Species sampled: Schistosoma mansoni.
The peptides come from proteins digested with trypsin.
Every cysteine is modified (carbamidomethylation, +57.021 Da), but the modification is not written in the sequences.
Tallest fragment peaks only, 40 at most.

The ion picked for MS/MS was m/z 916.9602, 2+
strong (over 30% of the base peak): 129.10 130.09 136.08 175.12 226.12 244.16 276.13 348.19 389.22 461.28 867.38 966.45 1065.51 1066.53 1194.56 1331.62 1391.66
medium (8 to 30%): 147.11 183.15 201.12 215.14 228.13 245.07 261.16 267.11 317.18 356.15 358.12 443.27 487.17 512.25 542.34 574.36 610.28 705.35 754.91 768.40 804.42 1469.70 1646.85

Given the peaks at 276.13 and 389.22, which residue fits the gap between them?
The separation is 113.09, consistent with leucine or isoleucine (L/I) at residue mass 113.08.

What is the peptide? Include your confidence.
- FQLLHEVVPEESSYR (secure)

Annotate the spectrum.
y7: 867.38
b2: 276.13
immonium Y: 136.08
y11: 1331.62
y1: 175.12
y10: 1194.56
b3: 389.22
y9: 1065.51
y8: 966.45
PEE internal: 356.15
b6: 768.40
y4: 512.25
HE internal: 267.11

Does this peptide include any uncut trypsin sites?
None were missed.

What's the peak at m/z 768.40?
The m/z 768.40 peak is b6, meaning the first 6 residues (FQLLHE), charge 1+.

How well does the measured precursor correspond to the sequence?
The m/z should be 916.9625 in theory, so the error is -2.5 ppm.